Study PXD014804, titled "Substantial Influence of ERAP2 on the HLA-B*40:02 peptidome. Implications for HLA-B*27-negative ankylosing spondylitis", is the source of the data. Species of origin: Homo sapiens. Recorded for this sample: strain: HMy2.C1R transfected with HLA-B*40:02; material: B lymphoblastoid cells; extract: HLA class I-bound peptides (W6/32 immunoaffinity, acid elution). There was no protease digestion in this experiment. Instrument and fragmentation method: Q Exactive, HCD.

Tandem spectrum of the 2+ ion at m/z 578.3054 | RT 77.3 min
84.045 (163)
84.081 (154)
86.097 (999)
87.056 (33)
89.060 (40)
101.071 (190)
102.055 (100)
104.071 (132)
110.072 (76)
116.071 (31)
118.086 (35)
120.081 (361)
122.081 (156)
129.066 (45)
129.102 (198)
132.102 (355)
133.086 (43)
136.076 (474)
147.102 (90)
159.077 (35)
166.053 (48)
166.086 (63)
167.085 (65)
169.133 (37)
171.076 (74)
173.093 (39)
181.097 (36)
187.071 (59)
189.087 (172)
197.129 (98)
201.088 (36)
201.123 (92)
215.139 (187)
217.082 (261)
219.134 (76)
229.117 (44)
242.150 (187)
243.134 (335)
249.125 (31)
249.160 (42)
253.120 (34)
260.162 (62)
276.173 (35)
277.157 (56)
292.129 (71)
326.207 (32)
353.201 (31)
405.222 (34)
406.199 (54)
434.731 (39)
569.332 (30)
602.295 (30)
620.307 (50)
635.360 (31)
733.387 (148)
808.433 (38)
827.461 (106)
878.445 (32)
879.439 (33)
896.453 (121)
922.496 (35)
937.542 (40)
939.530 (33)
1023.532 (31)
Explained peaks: 132.10 y1, 260.16 y2, 939.53 y7, 217.08 b2, 620.31 b5, 733.39 b6, 896.45 b7, 242.15 y2-18, 243.13 y2-17, 406.20 y3-17, 922.50 y7-17, 602.30 b5-18, 878.45 b7-18, 189.09 a2, 249.16 internal LY-28, 276.17 internal FK, 277.16 internal LY, 292.13 internal YQ, 84.05 imm. Q-17, 84.08 imm. K-17, 86.10 imm. L/I, 101.07 imm. Q, 120.08 imm. F, 136.08 imm. Y
Top candidate: TDFKQLYQI [99%]
Chemical formula: C54H82N12O16
Calculated mass: 1154.5972 Da
Error: -0.8 ppm
Matched intensity: 64%
Cleavages seen: 5 of 8
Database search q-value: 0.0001
Source protein: Casein kinase II subunit alpha' (CSNK2A2, P19784)
Protein positions: 120-128
Taxon: Homo sapiens
Precursor neutral mass: 1154.596 Da